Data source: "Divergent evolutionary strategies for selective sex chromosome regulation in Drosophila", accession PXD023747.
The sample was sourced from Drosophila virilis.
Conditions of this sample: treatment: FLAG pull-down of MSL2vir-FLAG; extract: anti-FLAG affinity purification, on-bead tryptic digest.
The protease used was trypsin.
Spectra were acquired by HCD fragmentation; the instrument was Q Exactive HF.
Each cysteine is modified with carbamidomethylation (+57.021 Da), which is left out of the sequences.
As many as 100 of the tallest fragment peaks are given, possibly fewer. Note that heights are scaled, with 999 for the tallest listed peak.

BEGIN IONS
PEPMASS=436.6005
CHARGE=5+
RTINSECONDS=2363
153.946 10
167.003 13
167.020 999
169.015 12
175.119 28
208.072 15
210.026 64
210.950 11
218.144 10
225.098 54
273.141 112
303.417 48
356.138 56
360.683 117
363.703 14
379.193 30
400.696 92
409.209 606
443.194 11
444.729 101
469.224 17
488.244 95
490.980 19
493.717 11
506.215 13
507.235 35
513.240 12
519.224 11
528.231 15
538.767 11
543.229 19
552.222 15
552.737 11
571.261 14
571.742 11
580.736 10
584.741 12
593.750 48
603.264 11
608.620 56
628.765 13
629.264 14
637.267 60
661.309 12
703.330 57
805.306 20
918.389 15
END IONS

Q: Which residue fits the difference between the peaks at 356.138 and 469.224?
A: The match is leucine or isoleucine (L/I): gap 113.086, residue mass 113.084.

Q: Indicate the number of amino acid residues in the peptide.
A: The peptide is 19 residues long.

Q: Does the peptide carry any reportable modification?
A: No modification to report.

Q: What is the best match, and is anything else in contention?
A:
- MSHICRCGTTSAPGRATCR (0.99)

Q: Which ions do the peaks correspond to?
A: y_1 175.119, internal SH 225.098, y_7+++ 273.141, b_3 356.138, y_6++ 360.683, y_7-NH3++ 400.696, y_7++ 409.209, y_8++ 444.729, b_4 469.224, y_9++ 488.244, y_4 507.235, y_10++ 538.767, b_9-H2O++ 543.229, b_10-H2O++ 593.750, y_16+++ 608.620, b_11-H2O++ 637.267, y_6-NH3 703.330

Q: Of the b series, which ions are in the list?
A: b3 and b4.

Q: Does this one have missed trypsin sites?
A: 2, on the C-terminal side of R6 and R15.